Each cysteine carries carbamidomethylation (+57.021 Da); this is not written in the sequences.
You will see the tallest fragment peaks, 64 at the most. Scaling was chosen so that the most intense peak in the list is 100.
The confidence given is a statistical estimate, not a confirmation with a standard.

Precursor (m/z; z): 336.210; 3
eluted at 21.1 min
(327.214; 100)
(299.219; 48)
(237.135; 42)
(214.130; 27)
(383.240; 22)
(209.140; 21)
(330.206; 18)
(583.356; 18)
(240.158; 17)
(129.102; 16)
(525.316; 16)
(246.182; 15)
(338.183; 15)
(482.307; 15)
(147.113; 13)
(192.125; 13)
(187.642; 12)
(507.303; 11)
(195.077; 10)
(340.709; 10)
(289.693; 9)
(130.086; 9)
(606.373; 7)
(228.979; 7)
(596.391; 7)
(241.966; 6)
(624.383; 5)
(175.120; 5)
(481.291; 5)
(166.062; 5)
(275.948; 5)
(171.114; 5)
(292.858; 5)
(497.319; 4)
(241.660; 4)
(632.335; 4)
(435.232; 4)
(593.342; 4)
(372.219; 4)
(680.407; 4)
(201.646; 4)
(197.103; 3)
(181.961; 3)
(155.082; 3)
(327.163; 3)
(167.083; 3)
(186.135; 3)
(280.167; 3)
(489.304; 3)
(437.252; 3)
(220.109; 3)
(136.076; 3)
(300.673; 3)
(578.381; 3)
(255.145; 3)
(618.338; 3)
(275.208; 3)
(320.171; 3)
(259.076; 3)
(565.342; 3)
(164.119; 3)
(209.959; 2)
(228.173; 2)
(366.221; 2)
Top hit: RGIPTVHVK
Confidence: 0.80
Next best: RGLPTVHVK (0.20)
The sequence fits with Ile and with Leu.
Identified fragments, taking the likeliest candidate: 147.113 -> y1, 246.182 -> y2, 383.240 -> y3, 192.125 -> y3^2, 482.307 -> y4, 241.660 -> y4^2, 583.356 -> y5, 680.407 -> y6, 340.709 -> y6^2, 214.130 -> b2, 327.214 -> b3, 525.316 -> b5, 624.383 -> b6, 129.102 -> y1-H2O, 130.086 -> y1-NH3, 565.342 -> y5-H2O, 197.103 -> b2-NH3, 507.303 -> b5-H2O, 606.373 -> b6-H2O, 372.219 -> b7-H2O^2, 186.135 -> a2, 299.219 -> a3, 497.319 -> a5, 596.391 -> a6, 330.206 -> precursor-H2O^3, 171.114 -> int(GI), 209.140 -> int(VH-CO), 237.135 -> int(VH), 320.171 -> int(TVH-H2O), 338.183 -> int(TVH), 435.232 -> int(PTVH), 437.252 -> int(TVHV)

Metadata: Sample details: organism: Metallosphaera javensis; material: whole cells; treatment: none (host monoculture). Digestion enzyme: trypsin. Fragmentation: HCD; instrument: Orbitrap Exploris 480.